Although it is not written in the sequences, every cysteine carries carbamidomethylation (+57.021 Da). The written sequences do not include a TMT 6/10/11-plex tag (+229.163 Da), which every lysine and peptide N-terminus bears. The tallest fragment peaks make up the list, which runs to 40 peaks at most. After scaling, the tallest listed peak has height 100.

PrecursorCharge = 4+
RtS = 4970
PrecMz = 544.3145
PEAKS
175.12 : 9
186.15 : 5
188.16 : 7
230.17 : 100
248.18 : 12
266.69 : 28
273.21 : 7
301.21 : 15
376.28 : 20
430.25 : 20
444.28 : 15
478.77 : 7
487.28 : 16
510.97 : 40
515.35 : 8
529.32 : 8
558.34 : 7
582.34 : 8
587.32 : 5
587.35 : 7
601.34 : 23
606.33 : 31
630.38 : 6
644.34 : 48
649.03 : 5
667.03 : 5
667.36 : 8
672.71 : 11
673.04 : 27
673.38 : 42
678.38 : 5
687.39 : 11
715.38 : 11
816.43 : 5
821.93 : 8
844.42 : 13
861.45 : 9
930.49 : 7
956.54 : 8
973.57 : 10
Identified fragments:
376.28,y1
266.69,y2++
973.57,y7
487.28,y7++
444.28,y8+++
510.97,y10+++
582.34,y12+++
301.21,b1
430.25,b2
529.32,b3
644.34,b4
715.38,b5
844.42,b6
601.34,b7++
678.38,b9++
821.93,b12++
515.35,y2-NH3
630.38,y3-NH3
956.54,y7-NH3
478.77,y7-NH3++
273.21,a1
687.39,a5
816.43,a6
558.34,internal AEK
673.38,internal DAEK
230.17,tag ion
Candidate: AEVDAEKPGATDRK
Reliability: 99%
Mods: only the fixed ones | Calculated monoisotopic mass: 2173.2311 Da | Mass error: -1.0 ppm | Matched intensity: 77% | Bond coverage: 10 of 13 | Order taken from the database: P8-G9, A10-D12

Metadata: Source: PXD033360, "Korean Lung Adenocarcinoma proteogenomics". Organism(s): Homo sapiens. Recorded for this sample: material: lung tissue; clinical group: never-smoker lung adenocarcinoma without EGFR or ALK alteration; extract: tryptic peptides, high-pH reversed-phase fraction, global proteome; fraction: 6. Cleavage enzyme: trypsin. Setup: Q Exactive, HCD.